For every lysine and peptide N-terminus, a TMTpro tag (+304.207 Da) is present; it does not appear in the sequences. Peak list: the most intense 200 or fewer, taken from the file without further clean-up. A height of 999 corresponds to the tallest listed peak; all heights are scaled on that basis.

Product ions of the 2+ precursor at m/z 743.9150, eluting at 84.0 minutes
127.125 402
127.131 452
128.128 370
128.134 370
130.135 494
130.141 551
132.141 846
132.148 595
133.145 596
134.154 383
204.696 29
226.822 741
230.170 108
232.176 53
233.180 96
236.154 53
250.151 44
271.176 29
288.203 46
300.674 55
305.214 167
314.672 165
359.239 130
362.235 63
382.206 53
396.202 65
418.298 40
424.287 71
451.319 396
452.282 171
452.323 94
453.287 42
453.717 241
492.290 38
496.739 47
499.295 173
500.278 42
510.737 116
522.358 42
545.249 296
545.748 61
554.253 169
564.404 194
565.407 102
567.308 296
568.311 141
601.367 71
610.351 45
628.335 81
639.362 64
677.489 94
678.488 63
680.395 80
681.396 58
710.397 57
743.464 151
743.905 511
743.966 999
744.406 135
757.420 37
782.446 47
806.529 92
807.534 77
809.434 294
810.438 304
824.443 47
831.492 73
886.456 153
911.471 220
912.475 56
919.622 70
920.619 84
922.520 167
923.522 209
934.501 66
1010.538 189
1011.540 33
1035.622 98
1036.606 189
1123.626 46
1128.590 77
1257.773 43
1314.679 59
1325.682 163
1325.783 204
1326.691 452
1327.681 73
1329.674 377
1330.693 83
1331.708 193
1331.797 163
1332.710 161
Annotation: 288.20 = y2, 359.24 = y3, 601.37 = y5, 934.50 = y8, 452.28 = b1, 610.35 = b3, 757.42 = b4, 886.46 = b5, 1128.59 = b7, 271.18 = y2-NH3, 424.29 = a1, 305.21 = whole tag, 127.13 = reporter, 127.13 = reporter, 128.13 = reporter, 128.13 = reporter, 130.14 = reporter, 130.14 = reporter, 132.14 = reporter, 132.15 = reporter, 133.15 = reporter, 134.15 = reporter, 453.29 = b1 isotope
Call: FTGFELEALR [0.90]
Chemical formula: C63[13C]7H108N14[15N]2O19
Theoretical neutral mass: 1485.8152 Da
Mass error: +0.2 ppm
Explained intensity: 37%
Bonds covered: 7 of 9
Probable second peptide in the scan: FDIEIIK, 2+, precursor 743.46. Ions: 451.32 = y1, 564.40 = y2, 567.31 = b2, 677.49 = y3, 680.40 = b3, 806.53 = y4, 809.43 = b4, 922.52 = b5

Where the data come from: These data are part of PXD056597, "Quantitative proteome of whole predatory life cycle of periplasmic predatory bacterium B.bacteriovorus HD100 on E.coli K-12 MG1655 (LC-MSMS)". Organism of origin: Bdellovibrio bacteriovorus HD100. Sample details: strain: HD100 and K-12 MG1655; material: cell pellet; genotype: wild type; medium: Ca/HEPES buffer. The proteins were cleaved with trypsin. Spectra from Orbitrap Fusion Lumos.